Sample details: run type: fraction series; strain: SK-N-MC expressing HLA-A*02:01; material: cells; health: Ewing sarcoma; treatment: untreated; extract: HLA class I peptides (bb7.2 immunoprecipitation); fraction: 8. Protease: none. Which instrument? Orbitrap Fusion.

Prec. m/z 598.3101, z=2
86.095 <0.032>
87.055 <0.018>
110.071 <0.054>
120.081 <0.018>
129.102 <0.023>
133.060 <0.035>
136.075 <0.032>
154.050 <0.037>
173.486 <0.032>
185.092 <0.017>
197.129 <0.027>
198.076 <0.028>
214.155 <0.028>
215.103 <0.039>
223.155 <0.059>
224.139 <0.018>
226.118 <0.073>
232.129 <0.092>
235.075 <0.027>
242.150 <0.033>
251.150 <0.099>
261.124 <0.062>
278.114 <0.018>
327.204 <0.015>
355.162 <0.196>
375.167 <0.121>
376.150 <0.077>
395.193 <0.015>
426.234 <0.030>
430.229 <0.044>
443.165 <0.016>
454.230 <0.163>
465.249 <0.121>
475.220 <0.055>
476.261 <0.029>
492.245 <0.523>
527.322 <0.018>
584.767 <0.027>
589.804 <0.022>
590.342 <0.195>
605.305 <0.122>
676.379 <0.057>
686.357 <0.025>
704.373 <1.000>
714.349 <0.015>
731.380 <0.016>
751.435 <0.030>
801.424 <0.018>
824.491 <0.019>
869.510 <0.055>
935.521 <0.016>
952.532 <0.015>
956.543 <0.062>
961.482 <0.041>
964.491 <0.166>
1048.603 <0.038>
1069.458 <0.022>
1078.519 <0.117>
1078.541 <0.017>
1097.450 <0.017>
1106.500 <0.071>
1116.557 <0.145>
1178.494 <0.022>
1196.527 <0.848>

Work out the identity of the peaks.
232.129: y2 +NV | 395.193: y3 +Y | 492.245: y4 +P | 251.150: b2 +HL | 476.261: b4 +PQ | 605.305: b5 +E | 704.373: b6 +V | 801.424: b7 +P | 964.491: b8 +Y | 1078.541: b9 +N | 215.103: y2-NH3 | 475.220: y4-NH3 | 686.357: b6-H2O | 223.155: a2 | 676.379: a6 | 197.129: internal-VP | 226.118: internal-PQ | 261.124: internal-PY | 278.114: internal-YN | 355.162: internal-PQE | 375.167: internal-PYN | 454.230: internal-PQEV | 714.349: internal-PQEVPY | 86.095: immonium L/I | 87.055: immonium N | 110.071: immonium H | 136.075: immonium Y

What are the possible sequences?
HLPQEVPYNV - 0.99